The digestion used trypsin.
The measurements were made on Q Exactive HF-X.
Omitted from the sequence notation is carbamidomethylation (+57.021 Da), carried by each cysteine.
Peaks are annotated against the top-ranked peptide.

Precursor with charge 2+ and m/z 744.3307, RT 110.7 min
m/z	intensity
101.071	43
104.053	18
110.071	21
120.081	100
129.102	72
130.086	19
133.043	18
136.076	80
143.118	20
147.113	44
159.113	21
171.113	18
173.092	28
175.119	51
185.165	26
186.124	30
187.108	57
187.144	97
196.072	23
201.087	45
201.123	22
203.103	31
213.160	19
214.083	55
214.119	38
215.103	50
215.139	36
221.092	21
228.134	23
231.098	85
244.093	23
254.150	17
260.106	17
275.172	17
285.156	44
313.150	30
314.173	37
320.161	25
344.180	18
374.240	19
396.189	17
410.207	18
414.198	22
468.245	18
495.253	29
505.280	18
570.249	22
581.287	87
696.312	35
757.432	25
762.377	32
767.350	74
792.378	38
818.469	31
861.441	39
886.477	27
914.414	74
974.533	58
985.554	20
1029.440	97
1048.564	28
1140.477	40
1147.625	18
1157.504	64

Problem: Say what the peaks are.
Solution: 120.081 -> imm F, 1029.440 -> y8, 581.287 -> y4, 914.414 -> y7, 767.350 -> y6, 1157.504 -> y9, 214.083 -> b3-H2O, 175.119 -> y1, 101.071 -> imm Q, 1140.477 -> y9-NH3, 696.312 -> y5, 313.150 -> b4-H2O, 570.249 -> y9-H2O²⁺, 104.053 -> imm M

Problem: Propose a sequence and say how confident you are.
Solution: GSSVQDFADFMQR
Assignment confidence: very strong

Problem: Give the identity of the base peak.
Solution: The identity of the m/z 120.081 peak is imm F: the immonium ion of phenylalanine.

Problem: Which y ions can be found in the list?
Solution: y1, y4, y5, y6, y7, y8 and y9.

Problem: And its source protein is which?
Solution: Mitochondrial proton/calcium exchanger protein (DPMN_163735, A0A9D4ETU7, Dreissena polymorpha), residues 320 to 332.

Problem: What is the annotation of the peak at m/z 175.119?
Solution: For m/z 175.119, the assignment is y1: the last residue (R), charge 1+.